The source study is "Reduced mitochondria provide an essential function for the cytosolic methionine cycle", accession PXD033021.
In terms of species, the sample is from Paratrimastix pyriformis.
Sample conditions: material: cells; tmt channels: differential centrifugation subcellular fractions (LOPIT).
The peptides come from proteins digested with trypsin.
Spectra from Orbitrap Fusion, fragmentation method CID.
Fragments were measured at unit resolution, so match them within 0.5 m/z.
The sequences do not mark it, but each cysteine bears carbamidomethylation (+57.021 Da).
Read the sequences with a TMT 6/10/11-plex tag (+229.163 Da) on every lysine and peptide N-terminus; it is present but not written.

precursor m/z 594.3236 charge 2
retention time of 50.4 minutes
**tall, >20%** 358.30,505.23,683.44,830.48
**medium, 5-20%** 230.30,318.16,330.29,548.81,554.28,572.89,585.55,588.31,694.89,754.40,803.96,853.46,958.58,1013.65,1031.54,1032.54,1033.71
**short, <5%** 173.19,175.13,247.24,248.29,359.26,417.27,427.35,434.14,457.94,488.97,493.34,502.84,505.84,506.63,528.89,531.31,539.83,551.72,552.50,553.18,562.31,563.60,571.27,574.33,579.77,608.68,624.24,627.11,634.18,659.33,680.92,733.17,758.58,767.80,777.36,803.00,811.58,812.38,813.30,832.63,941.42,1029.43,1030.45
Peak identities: 830.48 -> y7, 358.30 -> b1, 505.23 -> y4, 683.44 -> b4, 330.29 -> a1, 585.55 -> p-18^2, 853.46 -> b6, 754.40 -> b5, 1013.65 -> b7, 318.16 -> y2-17, 554.28 -> b3, 812.38 -> y7-18, 175.13 -> y1, 813.30 -> y7-18 13C, 434.14 -> y3, 359.26 -> b1 13C
Ranking:
1. QPVEAVCR, probability 99%
Monoisotopic mass: 1186.6331 Da
Precursor mass error: -0.4 ppm
Bond coverage: 6 of 7
Neutral mass: 1186.633 Da
Stretches of unproven order: P2-V3